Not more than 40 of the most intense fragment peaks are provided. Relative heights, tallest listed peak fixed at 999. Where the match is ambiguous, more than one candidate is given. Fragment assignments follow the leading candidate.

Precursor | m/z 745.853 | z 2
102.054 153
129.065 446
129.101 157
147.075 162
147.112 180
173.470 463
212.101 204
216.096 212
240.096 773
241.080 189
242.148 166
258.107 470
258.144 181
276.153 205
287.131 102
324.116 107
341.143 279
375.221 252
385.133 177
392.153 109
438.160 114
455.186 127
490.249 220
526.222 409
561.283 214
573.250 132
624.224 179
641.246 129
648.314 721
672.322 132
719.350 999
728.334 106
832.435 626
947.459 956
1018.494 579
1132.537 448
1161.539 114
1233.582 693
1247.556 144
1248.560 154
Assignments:
ion	m/z
y1 +K	147.11
y2 +E	276.15
y3 +V	375.22
y4 +D	490.25
y5 +A	561.28
y6 +S	648.31
y7 +A	719.35
y8 +L	832.44
y9 +D	947.46
y10 +A	1018.49
y11 +N	1132.54
y12 +T	1233.58
b2 +EQ	258.11
y1-H2O	129.10
y2-H2O	258.14
y13-H2O^2	672.32
b2-H2O	240.10
b2-NH3	241.08
b3-H2O	341.14
b4-H2O	455.19
b5-H2O	526.22
b6-H2O	641.25
a1	102.05
int(TN)	216.10
int(TNA)	287.13
What it could be:
#1 EQTNADLASADVEK (confident)
Molecular formula: C60H99N17O27
Calculated monoisotopic mass: 1489.6896 Da
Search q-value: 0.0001
Neutral mass: 1489.691 Da
Order not shown by the fragments: E1-Q2

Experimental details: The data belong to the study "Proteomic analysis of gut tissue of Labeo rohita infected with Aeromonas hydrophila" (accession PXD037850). The origin of the sample is Labeo rohita. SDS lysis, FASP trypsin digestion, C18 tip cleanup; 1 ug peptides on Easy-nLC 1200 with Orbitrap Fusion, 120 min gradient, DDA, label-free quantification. Conditions of this sample: material: intestine tissue; treatment: vehicle (PBS injection); time: 48 hours post infection. Enzyme used for proteolysis: trypsin. The instrument in this experiment was Orbitrap Fusion; ions were fragmented by HCD.